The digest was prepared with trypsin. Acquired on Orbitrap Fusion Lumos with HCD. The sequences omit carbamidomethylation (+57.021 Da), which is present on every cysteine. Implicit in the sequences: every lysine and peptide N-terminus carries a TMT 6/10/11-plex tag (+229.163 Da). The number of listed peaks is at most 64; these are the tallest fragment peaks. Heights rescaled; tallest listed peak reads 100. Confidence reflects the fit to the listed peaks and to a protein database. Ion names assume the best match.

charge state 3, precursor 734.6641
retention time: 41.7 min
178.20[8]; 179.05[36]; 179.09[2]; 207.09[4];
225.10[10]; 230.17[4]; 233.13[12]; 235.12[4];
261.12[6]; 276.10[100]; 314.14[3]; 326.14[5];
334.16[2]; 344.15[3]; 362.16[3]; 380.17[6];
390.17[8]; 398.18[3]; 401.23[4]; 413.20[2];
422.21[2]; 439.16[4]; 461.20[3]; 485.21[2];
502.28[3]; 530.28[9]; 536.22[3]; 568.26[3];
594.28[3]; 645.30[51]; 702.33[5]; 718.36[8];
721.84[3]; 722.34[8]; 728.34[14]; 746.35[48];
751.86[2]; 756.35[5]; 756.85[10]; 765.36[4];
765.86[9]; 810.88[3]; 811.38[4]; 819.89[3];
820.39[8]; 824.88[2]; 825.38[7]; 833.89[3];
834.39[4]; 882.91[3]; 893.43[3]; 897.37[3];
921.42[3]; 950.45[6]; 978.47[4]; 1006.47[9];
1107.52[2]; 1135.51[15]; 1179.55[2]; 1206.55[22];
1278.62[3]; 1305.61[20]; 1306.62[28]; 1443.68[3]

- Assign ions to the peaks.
  179.05 [y1], 207.09 [HS-H2O internal], 225.10 [HS internal], 230.17 [tag ion], 233.13 [PY-CO internal], 235.12 [HP internal], 261.12 [PY internal], 276.10 [y2], 314.14 [DTP internal], 344.15 [HSH-H2O internal], 362.16 [HSH internal], 390.17 [PYE internal], 398.18 [HPY internal], 401.23 [b2], 439.16 [y3], 461.20 [PYEA internal], 485.21 [SHPY internal], 502.28 [a3], 530.28 [b3], 536.22 [y4], 645.30 [b4], 718.36 [a5], 721.84 [b11++], 728.34 [b5-H2O], 746.35 [b5], 756.35 [b12-H2O++], 765.36 [b12++], 824.88 [b13-H2O++], 833.89 [b13++], 834.39 [b13++ isotope], 897.37 [y7], 978.47 [a7], 1006.47 [b7], 1107.52 [a8], 1135.51 [b8], 1206.55 [b9], 1305.61 [b10], 1306.62 [b10 isotope]

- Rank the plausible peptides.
  - GNEDTPYEAVHSHPYPC [99%]

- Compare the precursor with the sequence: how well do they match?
  Calculated m/z: 734.6635; error: +0.8 ppm.

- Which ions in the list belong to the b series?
  b2, b3, b4, b5, b7, b8, b9, b10, b11, b12 and b13.

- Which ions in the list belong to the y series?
  y1, y2, y3, y4 and y7.

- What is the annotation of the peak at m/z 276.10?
  That peak, m/z 276.10, is y2: the last 2 residues (PC), charge 1+.